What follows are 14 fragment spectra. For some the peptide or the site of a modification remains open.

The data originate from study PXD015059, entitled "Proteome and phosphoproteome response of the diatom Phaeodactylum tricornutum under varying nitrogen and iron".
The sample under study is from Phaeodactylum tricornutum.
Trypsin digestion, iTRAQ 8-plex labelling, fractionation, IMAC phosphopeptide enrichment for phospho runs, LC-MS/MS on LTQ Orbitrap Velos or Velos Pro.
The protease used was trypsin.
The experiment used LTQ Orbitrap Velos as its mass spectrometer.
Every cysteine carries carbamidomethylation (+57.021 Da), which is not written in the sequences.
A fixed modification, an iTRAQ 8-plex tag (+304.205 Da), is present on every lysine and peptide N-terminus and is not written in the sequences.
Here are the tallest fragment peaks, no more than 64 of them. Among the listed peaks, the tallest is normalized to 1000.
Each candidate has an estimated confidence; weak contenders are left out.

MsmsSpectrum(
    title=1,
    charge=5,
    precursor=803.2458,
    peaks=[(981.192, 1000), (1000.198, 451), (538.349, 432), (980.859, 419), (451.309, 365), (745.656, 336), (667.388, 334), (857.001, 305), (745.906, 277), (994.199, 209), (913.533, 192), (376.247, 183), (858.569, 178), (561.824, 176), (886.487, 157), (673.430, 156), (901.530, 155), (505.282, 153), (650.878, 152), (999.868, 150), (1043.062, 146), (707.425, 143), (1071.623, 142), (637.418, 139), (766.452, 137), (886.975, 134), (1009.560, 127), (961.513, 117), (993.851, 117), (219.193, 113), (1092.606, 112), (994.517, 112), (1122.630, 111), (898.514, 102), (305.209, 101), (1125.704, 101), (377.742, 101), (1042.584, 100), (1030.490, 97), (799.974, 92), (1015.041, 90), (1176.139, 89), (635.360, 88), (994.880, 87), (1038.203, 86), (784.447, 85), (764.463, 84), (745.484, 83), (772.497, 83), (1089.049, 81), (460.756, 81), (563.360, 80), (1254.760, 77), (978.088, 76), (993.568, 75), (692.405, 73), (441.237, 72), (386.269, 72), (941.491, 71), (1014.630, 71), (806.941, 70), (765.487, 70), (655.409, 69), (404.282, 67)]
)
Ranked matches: {"APLSVELGP[Oxidation]GIMETIFDGIQRPLETIFVESK selected as M+1": "45%", "APLSVELGPGIM[Oxidation]ETIFDGIQRPLETIFVESK selected as M+1": "40%"}
Same sequence; the site is what is uncertain.
Protein: ATPase F1/V1/A1 complex alpha/beta subunit N-terminal domain-containing protein (PTTT1_LOCUS9687, A0A8J9X437); Protein positions: 78-108; Organism: Phaeodactylum tricornutum; Observed mass: 4011.193 Da (M+1 peak)
Annotation for the first candidate: 538.35 y2 | 667.39 y3 | 766.45 y4 | 913.53 y5 | 886.49 y20^3+ | 980.86 y23^3+ | 999.87 y24^3+ | 376.25 b1 | 673.43 b4 | 772.50 b5 | 901.53 b6 | 1014.63 b7 | 1071.62 b8 | 1009.56 y15-H2O^2+ | 655.41 b4-H2O | 441.24 int(PLET) | 981.19 y23^3+ isotope | 1000.20 y24^3+ isotope

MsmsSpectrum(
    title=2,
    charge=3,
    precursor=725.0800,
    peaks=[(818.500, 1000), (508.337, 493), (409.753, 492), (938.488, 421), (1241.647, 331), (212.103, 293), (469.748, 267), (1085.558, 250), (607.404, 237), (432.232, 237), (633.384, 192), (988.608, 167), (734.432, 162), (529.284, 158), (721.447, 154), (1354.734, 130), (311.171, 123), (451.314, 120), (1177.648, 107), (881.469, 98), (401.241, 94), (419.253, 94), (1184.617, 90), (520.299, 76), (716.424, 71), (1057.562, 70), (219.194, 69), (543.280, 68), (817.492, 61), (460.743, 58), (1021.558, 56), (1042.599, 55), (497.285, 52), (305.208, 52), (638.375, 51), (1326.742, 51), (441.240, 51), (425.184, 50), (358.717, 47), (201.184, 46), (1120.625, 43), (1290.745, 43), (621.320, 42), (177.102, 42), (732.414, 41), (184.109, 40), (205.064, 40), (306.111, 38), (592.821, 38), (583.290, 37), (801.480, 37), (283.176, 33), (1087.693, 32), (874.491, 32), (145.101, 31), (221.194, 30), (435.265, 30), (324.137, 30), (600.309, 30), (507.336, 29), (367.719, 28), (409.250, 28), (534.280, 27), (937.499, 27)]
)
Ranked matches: {"NTLTM[Oxidation]GFVGLPNVGK selected as M+1": "99%"}
Theoretical neutral mass: 2171.2234 Da; Explained intensity: 74%; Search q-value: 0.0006; Protein: Obg-like ATPase homolog (PHATRDRAFT_23371, B7GBB5); Protein positions: 26-40; Organism: Phaeodactylum tricornutum; Observed mass: 2172.218 Da (M+1 peak)
Annotation: 451.31 y1 | 508.34 y2 | 607.40 y3 | 721.45 y4 | 818.50 y5 | 409.75 y5^2+ | 988.61 y7 | 419.25 b1 | 520.30 b2 | 633.38 b3 | 734.43 b4 | 881.47 b5 | 938.49 b6 | 1085.56 b7 | 1184.62 b8 | 1241.65 b9 | 1354.73 b10 | 801.48 y5-NH3 | 401.24 y5-NH3^2+ | 716.42 b4-H2O | 874.49 b6-CH4SO | 1021.56 b7-CH4SO | 1120.63 b8-CH4SO | 1177.65 b9-CH4SO | 1057.56 a7 | 184.11 int(PN-CO) | 205.06 int(M[Oxidation]G) | 212.10 int(PN) | 306.11 int(TM[Oxidation]G) | 311.17 int(PNV)

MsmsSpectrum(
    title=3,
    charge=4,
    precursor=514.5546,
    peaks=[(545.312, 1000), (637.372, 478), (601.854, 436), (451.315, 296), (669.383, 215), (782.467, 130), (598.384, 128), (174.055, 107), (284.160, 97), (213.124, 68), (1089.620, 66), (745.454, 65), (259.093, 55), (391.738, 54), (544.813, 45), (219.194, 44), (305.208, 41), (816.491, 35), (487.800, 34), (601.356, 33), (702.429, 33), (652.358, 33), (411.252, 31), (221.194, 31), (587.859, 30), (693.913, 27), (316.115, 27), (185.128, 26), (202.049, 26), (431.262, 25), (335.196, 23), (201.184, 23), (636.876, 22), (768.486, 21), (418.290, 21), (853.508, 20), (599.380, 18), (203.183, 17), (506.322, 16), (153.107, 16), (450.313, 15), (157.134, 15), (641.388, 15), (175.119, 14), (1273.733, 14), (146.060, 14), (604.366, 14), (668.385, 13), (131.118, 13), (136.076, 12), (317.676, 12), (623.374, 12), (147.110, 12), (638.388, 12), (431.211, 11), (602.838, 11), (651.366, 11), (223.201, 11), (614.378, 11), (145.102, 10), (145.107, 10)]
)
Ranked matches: {"ERGITIDIALW[Dioxidation]K": "90%"}
Theoretical neutral mass: 2054.1985 Da; Mass error: -4.5 ppm; Explained intensity: 69%; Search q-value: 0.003; Protein: Elongation factor 1 alpha (Q5EUA2); Protein positions: 50-61; Organism: Phaeodactylum tricornutum; Observed mass: 2054.189 Da
Annotation: 451.32 y1 | 669.38 y2 | 335.20 y2^2+ | 782.47 y3 | 391.74 y3^2+ | 853.51 y4 | 431.26 b5^2+ | 487.80 b6^2+ | 1089.62 b7 | 545.31 b7^2+ | 601.85 b8^2+ | 1273.73 b9 | 637.37 b9^2+ | 693.91 b10^2+ | 652.36 y2-NH3 | 157.13 int(IA-CO) | 185.13 int(IA)

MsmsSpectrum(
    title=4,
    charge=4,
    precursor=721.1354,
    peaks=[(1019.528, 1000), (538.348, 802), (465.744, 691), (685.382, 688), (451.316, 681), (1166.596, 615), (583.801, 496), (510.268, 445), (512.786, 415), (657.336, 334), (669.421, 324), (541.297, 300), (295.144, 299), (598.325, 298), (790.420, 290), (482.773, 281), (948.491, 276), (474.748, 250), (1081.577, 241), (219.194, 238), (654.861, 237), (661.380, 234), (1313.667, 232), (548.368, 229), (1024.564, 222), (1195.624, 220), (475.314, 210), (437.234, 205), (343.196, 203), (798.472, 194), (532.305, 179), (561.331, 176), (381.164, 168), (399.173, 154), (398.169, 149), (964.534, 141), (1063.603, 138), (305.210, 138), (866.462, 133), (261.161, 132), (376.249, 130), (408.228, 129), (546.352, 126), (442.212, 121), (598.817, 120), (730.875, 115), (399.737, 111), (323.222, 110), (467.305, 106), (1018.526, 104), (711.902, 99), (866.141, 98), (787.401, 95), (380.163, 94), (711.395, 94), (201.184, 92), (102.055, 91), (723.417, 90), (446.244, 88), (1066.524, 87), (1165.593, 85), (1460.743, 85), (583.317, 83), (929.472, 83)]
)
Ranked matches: {"AVAN[Deamidated]ETGAFFFLINGPEIM[Oxidation]SK": "99%"}
Theoretical neutral mass: 2880.5193 Da; Mass error: -2.4 ppm; Explained intensity: 60%; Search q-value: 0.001; Protein: Cell division cycle protein 48 (hCdc48, B5Y3R0); Protein positions: 254-274; Organism: Phaeodactylum tricornutum; Observed mass: 2880.512 Da
Annotation: 451.32 y1 | 538.35 y2 | 685.38 y3 | 343.20 y3^2+ | 798.47 y4 | 399.74 y4^2+ | 1024.56 y6 | 512.79 y6^2+ | 1081.58 y7 | 541.30 y7^2+ | 1195.62 y8 | 598.33 y8^2+ | 654.86 y9^2+ | 711.40 y10^2+ | 376.25 b1 | 475.31 b2 | 546.35 b3 | 661.38 b4 | 790.42 b5 | 948.49 b7 | 1019.53 b8 | 1166.60 b9 | 1313.67 b10 | 1460.74 b11 | 261.16 y2-NH3^2+ | 295.14 int(FF) | 398.17 int(NGPE) | 408.23 int(FFL) | 442.21 int(FFF) | 102.06 immonium E | 305.21 intact tag | 711.90 y10^2+ isotope

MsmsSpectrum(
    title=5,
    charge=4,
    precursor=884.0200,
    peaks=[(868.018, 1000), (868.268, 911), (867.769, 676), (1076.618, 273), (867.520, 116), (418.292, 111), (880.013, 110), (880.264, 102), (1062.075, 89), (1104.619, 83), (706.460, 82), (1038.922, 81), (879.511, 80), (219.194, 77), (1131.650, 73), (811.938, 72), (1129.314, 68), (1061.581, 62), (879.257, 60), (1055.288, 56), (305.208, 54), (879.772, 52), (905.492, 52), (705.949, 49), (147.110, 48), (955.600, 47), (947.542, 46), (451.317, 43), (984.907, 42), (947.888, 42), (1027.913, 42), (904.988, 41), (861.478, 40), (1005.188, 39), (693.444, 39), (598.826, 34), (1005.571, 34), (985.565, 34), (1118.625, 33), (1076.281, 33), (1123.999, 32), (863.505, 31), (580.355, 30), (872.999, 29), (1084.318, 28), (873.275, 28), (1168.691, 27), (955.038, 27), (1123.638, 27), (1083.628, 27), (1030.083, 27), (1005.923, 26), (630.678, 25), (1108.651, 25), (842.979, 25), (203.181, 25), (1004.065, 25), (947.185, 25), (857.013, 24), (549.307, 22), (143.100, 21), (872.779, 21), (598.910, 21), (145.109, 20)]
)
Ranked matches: {"ITGM[Oxidation]AFRVPTIDVSVVDLTAKLEK selected as M+1": "90%"}
Theoretical neutral mass: 3531.0514 Da; Explained intensity: 65%; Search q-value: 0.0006; Protein: Glyceraldehyde-3-phosphate dehydrogenase (GapC1, Q9M7R4); Protein positions: 267-290; Organism: Phaeodactylum tricornutum; Observed mass: 3532.051 Da (M+1 peak)
Annotation: 451.32 y1 | 580.36 y2 | 693.44 y3 | 705.95 y7^2+ | 955.60 y12^2+ | 1168.69 y16^2+ | 1038.92 y23^3+ | 418.29 b1 | 549.31 b7^2+ | 811.94 b12^2+ | 861.48 b13^2+ | 904.99 b14^2+ | 1004.07 b16^2+ | 1061.58 b17^2+ | 984.91 b22^3+ | 1027.91 b23^3+ | 867.77 precursor-CH4SO^4+ | 879.26 precursor-H2O^4+ | 879.51 precursor-NH3^4+ | 868.02 precursor-CH4SO^4+ isotope | 868.27 precursor-CH4SO^4+ 2nd isotope | 905.49 b14^2+ isotope | 1062.08 b17^2+ isotope

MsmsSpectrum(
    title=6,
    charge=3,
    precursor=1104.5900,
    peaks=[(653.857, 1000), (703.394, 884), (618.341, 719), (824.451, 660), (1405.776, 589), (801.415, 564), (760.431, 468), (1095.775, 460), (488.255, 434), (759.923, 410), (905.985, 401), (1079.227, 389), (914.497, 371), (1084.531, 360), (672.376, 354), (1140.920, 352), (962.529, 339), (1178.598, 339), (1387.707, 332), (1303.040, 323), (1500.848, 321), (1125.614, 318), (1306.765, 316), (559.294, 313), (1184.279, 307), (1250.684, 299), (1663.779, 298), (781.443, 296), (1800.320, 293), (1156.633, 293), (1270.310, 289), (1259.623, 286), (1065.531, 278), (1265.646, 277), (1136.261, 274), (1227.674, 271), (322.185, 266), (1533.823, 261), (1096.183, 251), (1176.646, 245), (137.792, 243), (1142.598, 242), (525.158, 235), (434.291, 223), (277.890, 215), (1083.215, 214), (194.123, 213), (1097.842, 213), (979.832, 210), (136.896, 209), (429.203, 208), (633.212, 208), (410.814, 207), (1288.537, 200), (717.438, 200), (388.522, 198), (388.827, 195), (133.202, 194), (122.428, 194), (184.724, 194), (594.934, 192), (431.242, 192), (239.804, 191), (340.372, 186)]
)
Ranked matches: {"MGAGAPVYLAAVLEYLCAEILELAGNAAR selected as M+1": "90%"}
Theoretical neutral mass: 3309.7408 Da; Explained intensity: 21%; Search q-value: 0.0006; Protein: Histone H2A (PTTT1_LOCUS54845, A0A8J9X9J9); Protein positions: 45-73; Organism: Phaeodactylum tricornutum; Observed mass: 3310.748 Da (M+1 peak)
Annotation: 431.24 y4 | 488.26 y5 | 559.29 y6 | 672.38 y7 | 801.42 y8 | 914.50 y9 | 1156.63 y11 | 1227.67 y12 | 1387.71 y13 | 1405.78 b12 | 1065.53 y20-NH3^2+ | 1500.85 b13-H2O

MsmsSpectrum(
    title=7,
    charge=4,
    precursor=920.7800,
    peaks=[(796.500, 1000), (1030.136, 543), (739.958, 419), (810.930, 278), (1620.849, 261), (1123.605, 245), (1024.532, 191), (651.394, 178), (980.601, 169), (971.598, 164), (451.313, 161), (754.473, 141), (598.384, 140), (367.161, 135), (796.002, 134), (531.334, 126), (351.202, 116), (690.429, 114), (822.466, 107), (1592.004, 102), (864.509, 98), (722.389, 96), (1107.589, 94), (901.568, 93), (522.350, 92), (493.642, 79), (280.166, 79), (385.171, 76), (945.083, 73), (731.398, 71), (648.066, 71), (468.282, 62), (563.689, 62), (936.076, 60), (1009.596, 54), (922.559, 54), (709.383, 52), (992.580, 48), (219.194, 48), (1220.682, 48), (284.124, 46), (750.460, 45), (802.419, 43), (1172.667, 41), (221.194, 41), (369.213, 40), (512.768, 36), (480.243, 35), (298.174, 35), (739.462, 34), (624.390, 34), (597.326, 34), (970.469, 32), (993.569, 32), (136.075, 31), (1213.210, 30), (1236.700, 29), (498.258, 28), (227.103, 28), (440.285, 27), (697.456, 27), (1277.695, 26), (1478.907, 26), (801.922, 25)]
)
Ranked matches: {"KASLTVGNVLPLSAVPEGTIVCNVEAK selected as M+1": "99%"}
Theoretical neutral mass: 3678.1158 Da; Explained intensity: 71%; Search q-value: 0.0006; Protein: 60S ribosomal protein L8 (PTTT1_LOCUS7106, A0A8J9X1P9); Protein positions: 87-113; Organism: Phaeodactylum tricornutum; Observed mass: 3679.091 Da (M+1 peak)
Annotation: 451.31 y1 | 522.35 y2 | 651.39 y3 | 750.46 y4 | 864.51 y5 | 1024.53 y6 | 512.77 y6^2+ | 1123.61 y7 | 1236.70 y8 | 1620.85 y12 | 810.93 y12^2+ | 690.43 b8^2+ | 1478.91 b9 | 739.96 b9^2+ | 1592.00 b10 | 796.50 b10^2+ | 901.57 b12^2+ | 945.08 b13^2+ | 980.60 b14^2+ | 1030.14 b15^2+ | 801.92 y12-H2O^2+ | 802.42 y12-NH3^2+ | 624.39 b7-H2O^2+ | 936.08 b13-H2O^2+ | 971.60 b14-H2O^2+ | 1213.21 b19-H2O^2+ | 227.10 int(PE) | 280.17 int(PLS-H2O) | 284.12 int(PEG) | 298.17 int(PLS) | 369.21 int(PLSA) | 385.17 int(PEGT) | 468.28 int(PLSAV) | 597.33 int(PEGTIV)

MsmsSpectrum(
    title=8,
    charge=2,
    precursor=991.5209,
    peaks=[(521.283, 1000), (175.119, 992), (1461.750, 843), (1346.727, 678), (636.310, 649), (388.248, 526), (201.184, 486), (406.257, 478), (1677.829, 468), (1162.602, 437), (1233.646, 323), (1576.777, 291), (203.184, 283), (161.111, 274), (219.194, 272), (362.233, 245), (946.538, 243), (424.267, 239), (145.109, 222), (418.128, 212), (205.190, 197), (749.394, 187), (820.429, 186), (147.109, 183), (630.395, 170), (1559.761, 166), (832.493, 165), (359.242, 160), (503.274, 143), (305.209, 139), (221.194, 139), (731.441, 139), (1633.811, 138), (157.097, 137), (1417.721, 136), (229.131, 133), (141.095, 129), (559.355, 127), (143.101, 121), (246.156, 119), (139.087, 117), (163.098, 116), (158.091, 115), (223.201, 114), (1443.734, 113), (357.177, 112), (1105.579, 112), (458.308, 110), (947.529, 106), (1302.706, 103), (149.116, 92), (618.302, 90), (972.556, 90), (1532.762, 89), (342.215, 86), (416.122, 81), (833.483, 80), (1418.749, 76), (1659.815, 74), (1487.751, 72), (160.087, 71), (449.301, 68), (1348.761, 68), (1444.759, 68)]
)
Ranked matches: {"TN[Deamidated]DIAGDGTTTATVLAR": "99%"}
Theoretical neutral mass: 1981.0271 Da; Mass error: +0.1 ppm; Explained intensity: 57%; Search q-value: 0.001; Protein: Mitochondria-targeted chaperonin (CPN60_1, B7FQ72); Protein positions: 105-121; Organism: Phaeodactylum tricornutum; Observed mass: 1981.027 Da
Annotation: 175.12 y1 | 246.16 y2 | 359.24 y3 | 458.31 y4 | 559.36 y5 | 630.40 y6 | 731.44 y7 | 832.49 y8 | 1105.58 y11 | 1162.60 y12 | 1233.65 y13 | 1346.73 y14 | 1461.75 y15 | 1576.78 y16 | 406.26 b1 | 521.28 b2 | 636.31 b3 | 749.39 b4 | 820.43 b5 | 158.09 y1-NH3 | 229.13 y2-NH3 | 342.22 y3-NH3 | 972.56 y10-H2O | 1443.73 y15-H2O | 1559.76 y16-NH3 | 503.27 b2-H2O | 618.30 b3-H2O | 357.18 int(DIAG)

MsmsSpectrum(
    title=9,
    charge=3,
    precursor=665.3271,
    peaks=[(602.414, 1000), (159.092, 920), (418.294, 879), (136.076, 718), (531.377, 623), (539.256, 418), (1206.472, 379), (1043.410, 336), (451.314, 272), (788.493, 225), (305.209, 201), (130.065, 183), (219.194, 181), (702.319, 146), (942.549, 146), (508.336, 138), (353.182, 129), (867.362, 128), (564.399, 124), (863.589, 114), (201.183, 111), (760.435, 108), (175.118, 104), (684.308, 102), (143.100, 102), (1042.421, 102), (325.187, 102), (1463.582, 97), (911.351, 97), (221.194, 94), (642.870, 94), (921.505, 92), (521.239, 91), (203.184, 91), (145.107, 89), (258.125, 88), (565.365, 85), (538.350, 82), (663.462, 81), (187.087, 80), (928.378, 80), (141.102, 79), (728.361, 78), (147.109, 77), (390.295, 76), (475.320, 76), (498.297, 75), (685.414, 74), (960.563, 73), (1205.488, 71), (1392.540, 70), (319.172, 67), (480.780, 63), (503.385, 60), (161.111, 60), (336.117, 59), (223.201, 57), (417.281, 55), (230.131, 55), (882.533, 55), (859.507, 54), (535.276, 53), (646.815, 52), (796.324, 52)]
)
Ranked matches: {"LIAWYDN[Ammonia-loss]EYGYSGR": "65%"}
Observed mass: 1992.959 Da
Annotation: 175.12 y1 | 319.17 y3 | 539.26 y5 | 702.32 y6 | 928.38 y8 | 1043.41 y9 | 1206.47 y10 | 1392.54 y11 | 1463.58 y12 | 418.29 b1 | 531.38 b2 | 602.41 b3 | 788.49 b4 | 521.24 y5-H2O | 684.31 y6-H2O | 911.35 y8-NH3 | 390.30 a1 | 503.39 a2 | 258.13 int(AW) | 136.08 immonium Y | 159.09 immonium W | 305.21 intact tag

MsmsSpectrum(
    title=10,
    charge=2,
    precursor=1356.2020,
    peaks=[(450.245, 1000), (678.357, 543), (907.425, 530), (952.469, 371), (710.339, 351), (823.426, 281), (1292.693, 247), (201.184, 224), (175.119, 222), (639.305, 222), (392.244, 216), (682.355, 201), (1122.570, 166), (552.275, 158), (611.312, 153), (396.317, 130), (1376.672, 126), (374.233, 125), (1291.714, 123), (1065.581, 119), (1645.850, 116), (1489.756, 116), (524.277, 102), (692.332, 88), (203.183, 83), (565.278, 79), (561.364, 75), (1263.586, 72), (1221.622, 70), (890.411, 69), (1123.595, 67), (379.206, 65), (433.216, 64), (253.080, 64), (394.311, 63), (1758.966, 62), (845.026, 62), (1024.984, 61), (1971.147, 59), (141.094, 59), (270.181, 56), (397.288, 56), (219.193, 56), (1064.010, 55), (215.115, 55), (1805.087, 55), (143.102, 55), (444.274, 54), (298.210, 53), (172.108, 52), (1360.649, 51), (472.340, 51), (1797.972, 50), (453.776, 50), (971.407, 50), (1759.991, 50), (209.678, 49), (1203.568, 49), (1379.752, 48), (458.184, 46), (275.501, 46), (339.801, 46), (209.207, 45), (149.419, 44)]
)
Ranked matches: {"SCSALELGVLLAVADNDLDAFGR selected as M+1": "99%"}
Theoretical neutral mass: 2709.3950 Da; Explained intensity: 66%; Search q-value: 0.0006; Protein: Regulatory proteasome non-atpase subunit 12 (RPN12, B7FZY2); Protein positions: 47-69; Organism: Phaeodactylum tricornutum; Observed mass: 2710.389 Da (M+1 peak)
Annotation: 175.12 y1 | 379.21 y3 | 450.25 y4 | 565.28 y5 | 678.36 y6 | 907.43 y8 | 1263.59 y12 | 1376.67 y13 | 1489.76 y14 | 1645.85 y16 | 1758.97 y17 | 392.24 b1 | 552.28 b2 | 639.31 b3 | 710.34 b4 | 823.43 b5 | 952.47 b6 | 1122.57 b8 | 1221.62 b9 | 215.12 y2-NH3 | 433.22 y4-NH3 | 890.41 y8-NH3 | 692.33 b4-H2O | 524.28 a2 | 611.31 a3 | 270.18 int(LGV) | 298.21 int(LLA) | 458.18 int(DNDL)

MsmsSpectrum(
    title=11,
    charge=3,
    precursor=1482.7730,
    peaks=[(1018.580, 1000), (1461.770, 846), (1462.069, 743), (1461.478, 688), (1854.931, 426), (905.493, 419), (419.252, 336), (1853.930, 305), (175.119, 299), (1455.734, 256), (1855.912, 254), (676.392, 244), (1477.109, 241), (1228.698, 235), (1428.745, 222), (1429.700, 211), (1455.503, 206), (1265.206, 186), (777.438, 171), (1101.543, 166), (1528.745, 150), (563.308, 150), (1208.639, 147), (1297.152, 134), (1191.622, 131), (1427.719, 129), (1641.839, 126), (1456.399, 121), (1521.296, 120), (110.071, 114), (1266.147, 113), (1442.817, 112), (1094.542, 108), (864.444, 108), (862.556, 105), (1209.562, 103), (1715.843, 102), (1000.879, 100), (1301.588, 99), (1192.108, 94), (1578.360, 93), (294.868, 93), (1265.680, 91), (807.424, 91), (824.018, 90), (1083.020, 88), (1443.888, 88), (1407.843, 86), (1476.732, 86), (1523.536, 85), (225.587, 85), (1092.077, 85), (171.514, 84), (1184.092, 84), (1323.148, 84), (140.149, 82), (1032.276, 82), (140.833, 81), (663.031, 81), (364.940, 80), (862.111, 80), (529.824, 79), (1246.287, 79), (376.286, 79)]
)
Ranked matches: {"NGSITQLPILTM[Oxidation]PNDDITHPIPDLTGYITEGQIYLDR selected as M+1": "55%", "NGSITQLPILTM[Oxidation]PN[Deamidated]DDITHPIPDLTGYITEGQIYLDR": "30%"}
A deamidated peptide is hard to tell from a heavier isotope of the unmodified one.
Protein: Vacuolar proton pump subunit B (PHATRDRAFT_24978, B7FQQ8); Protein positions: 330-366; Organism: Phaeodactylum tricornutum; Observed mass: 4445.297 Da (M+1 peak)
Annotation for the first candidate: 175.12 y1 | 807.42 y6 | 864.44 y7 | 1094.54 y9 | 1427.72 y12 | 1528.75 y13 | 1641.84 y14 | 1853.93 y16 | 1323.15 y23^2+ | 419.25 b1 | 563.31 b3 | 676.39 b4 | 777.44 b5 | 905.49 b6 | 1018.58 b7 | 1228.70 b9 | 1442.82 b11 | 1191.62 b19^2+ | 1092.08 y19-H2O^2+ | 1476.73 precursor-NH3^3+ | 110.07 immonium H | 1854.93 y16 isotope

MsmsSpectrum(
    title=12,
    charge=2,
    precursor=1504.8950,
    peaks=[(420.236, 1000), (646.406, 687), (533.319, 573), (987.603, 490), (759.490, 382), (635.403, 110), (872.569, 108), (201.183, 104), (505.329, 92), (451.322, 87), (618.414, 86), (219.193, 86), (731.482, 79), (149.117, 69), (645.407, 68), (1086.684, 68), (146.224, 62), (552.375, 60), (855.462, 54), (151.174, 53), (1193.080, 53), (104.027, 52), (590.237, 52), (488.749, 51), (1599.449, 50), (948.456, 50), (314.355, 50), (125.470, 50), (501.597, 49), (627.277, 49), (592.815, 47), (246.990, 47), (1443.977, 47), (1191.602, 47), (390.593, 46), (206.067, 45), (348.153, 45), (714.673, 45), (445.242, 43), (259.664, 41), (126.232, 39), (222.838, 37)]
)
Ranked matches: {"DILLLDVTPLSLGIETLGGVMTK selected as M+2": "85%"}
Theoretical neutral mass: 3005.7548 Da; Explained intensity: 68%; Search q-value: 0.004; Protein: Molecular chaperone DnaK (PTTT1_LOCUS3338, A0A8J9T522); Protein positions: 67-89; Organism: Phaeodactylum tricornutum; Observed mass: 3007.775 Da (M+2 peak)
Annotation: 451.32 y1 | 552.38 y2 | 420.24 b1 | 533.32 b2 | 646.41 b3 | 759.49 b4 | 872.57 b5 | 987.60 b6 | 1086.68 b7 | 505.33 a2 | 618.41 a3

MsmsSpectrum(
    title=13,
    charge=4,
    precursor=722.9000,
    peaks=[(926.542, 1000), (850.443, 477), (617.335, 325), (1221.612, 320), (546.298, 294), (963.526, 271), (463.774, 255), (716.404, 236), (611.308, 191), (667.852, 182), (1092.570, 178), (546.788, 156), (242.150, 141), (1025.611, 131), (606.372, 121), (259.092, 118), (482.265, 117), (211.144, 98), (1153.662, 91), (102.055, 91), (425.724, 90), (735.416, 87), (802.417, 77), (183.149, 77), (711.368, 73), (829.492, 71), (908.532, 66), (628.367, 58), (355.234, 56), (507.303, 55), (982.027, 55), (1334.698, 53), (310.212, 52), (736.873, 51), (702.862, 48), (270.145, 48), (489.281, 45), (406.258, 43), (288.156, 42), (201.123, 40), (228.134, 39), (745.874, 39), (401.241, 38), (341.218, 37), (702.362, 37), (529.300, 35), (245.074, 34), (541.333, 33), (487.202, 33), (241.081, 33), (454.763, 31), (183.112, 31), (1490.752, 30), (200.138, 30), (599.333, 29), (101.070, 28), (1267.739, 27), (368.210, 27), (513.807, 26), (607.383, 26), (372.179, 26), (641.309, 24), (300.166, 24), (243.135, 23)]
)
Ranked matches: {"TTVEDIEELSSLLQVPLVAGTVNR selected as M+1": "85%", "TTVEDIEELSSLLQ[Deamidated]VPLVAGTVNR": "15%"}
A deamidated peptide is hard to tell from a heavier isotope of the unmodified one.
Theoretical neutral mass: 2886.5857 Da; Explained intensity: 79%; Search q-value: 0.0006; Protein: Eukaryotic translation initiation factor 6 (EIF6, B7FP24); Protein positions: 165-188; Organism: Phaeodactylum tricornutum; Observed mass: 2887.571 Da (M+1 peak)
Annotation for the first candidate: 489.28 y4 | 546.30 y5 | 617.34 y6 | 716.40 y7 | 829.49 y8 | 926.54 y9 | 463.77 y9^2+ | 1025.61 y10 | 1153.66 y11 | 406.26 b1 | 507.30 b2 | 606.37 b3 | 735.42 b4 | 850.44 b5 | 963.53 b6 | 1092.57 b7 | 1221.61 b8 | 1334.70 b9 | 300.17 y6-H2O^2+ | 908.53 y9-H2O | 454.76 y9-H2O^2+ | 1490.75 b11-H2O | 183.11 int(TV-H2O) | 183.15 int(PL-CO) | 200.14 int(QV-CO) | 201.12 int(TV) | 211.14 int(PL) | 228.13 int(QV) | 241.08 int(EE-H2O) | 242.15 int(LQ) | 243.14 int(IE) | 245.07 int(ED) | 259.09 int(EE) | 270.15 int(LSS-H2O) | 288.16 int(LSS) | 310.21 int(VPL) | 341.22 int(LQV) | 355.23 int(LLQ) | 401.24 int(LSSL) | 487.20 int(EDIE) | 101.07 immonium Q | 102.06 immonium E

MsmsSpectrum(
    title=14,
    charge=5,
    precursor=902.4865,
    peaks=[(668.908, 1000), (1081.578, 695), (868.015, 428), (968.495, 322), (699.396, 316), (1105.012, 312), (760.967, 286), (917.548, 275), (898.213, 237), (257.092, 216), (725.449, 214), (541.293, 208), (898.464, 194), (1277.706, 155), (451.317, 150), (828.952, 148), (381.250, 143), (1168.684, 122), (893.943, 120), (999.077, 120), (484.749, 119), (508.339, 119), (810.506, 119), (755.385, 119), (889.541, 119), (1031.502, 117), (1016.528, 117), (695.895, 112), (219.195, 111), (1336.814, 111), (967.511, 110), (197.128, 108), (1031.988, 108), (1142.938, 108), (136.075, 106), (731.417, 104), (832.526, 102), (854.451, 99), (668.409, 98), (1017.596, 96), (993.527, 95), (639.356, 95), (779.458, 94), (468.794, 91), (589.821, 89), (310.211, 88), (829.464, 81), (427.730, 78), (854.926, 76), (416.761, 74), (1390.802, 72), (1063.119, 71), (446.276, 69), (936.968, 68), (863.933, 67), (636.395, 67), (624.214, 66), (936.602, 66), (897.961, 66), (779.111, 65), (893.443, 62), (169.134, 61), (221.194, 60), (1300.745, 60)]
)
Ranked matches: {"EASYVNIPVIAFCDSDSPLQYVDVAIPANNKGK selected as M+1": "95%"}
Theoretical neutral mass: 4506.3873 Da; Explained intensity: 52%; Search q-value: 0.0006; Protein: 40S ribosomal protein SA (PTTT1_LOCUS25062, A0A8J9T479); Protein positions: 139-171; Organism: Phaeodactylum tricornutum; Observed mass: 4507.396 Da (M+1 peak)
Annotation: 451.32 y1 | 508.34 y2 | 1336.81 y7 | 668.91 y7^2+ | 446.28 y7^3+ | 725.45 y8^2+ | 760.97 y9^2+ | 810.51 y10^2+ | 868.02 y11^2+ | 917.55 y12^2+ | 999.08 y13^2+ | 1063.12 y14^2+ | 779.11 y16^3+ | 1142.94 y26^3+ | 755.39 b4 | 854.45 b5 | 968.50 b6 | 1081.58 b7 | 1277.71 b9 | 169.13 int(PV-CO) | 197.13 int(PV) | 310.21 int(IPV) | 381.25 int(PVIA) | 136.08 immonium Y